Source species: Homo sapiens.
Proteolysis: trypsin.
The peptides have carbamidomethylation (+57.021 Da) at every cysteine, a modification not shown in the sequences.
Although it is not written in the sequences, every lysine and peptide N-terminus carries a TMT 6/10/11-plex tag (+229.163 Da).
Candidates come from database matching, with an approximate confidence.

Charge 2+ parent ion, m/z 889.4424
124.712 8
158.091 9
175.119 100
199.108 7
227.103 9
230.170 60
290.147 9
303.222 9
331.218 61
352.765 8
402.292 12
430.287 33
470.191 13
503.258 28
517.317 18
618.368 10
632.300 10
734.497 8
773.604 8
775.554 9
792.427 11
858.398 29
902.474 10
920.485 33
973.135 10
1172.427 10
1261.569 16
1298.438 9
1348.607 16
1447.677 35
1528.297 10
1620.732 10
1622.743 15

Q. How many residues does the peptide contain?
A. 14 residues long.

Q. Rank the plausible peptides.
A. TVSTSSQPEENVDR - near certain

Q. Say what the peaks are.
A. {"y1-NH3": 158.091, "y1": 175.119, "internal-PE-CO": 199.108, "internal-PE": 227.103, "tag ion": 230.170, "y2": 290.147, "a1": 303.222, "b1": 331.218, "a2": 402.292, "b2": 430.287, "internal-PEEN": 470.191, "y4": 503.258, "b3": 517.317, "b4": 618.368, "y5": 632.300, "b6": 792.427, "y7": 858.398, "b7-H2O": 902.474, "b7": 920.485, "y11": 1261.569, "y12": 1348.607, "y13": 1447.677}

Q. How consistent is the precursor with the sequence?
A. With a calculated m/z of 889.4419, the error comes to +0.5 ppm.

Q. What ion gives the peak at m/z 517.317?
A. Peak at m/z 517.317, assigned b3: the first 3 residues (TVS), charge 1+.